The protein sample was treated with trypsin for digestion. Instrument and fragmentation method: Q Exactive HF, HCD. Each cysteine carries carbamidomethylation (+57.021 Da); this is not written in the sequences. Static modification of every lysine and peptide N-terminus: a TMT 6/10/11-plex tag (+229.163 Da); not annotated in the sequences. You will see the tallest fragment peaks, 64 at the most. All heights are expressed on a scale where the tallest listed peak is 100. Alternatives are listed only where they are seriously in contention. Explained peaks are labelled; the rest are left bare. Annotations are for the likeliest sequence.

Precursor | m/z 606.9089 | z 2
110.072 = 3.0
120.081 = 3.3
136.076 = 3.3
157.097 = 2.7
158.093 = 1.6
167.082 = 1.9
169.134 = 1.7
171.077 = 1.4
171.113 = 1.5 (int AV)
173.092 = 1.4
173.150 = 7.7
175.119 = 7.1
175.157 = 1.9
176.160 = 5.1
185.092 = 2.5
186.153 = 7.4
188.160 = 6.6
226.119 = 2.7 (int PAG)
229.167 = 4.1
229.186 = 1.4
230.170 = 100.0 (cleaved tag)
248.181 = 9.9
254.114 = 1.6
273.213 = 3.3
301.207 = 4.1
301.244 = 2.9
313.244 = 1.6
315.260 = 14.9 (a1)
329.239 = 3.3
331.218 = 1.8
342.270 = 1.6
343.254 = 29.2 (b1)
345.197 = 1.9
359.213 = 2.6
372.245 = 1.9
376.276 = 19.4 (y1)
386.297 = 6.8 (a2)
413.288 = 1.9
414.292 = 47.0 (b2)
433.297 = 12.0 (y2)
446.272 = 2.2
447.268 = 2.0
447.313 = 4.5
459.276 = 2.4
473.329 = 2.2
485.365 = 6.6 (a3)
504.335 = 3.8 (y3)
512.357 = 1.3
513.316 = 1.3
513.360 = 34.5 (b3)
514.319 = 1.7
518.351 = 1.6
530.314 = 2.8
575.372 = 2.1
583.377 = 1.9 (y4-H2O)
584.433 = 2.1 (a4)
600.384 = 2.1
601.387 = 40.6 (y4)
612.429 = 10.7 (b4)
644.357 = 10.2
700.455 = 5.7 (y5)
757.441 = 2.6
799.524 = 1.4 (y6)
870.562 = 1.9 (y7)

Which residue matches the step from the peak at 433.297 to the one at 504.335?
Measured gap 71.038 versus residue mass 71.037: a match to alanine (A).

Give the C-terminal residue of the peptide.
The residue is lysine (K).

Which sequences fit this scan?
LAVVPAGK (secure, 99%)

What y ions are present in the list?
y1, y2, y3, y4, y5, y6 and y7.

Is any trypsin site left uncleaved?
No.

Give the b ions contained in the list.
b1, b2, b3 and b4.

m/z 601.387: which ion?
The peak at m/z 601.387 belongs to y4, i.e. the last 4 residues (PAGK), charge 1+.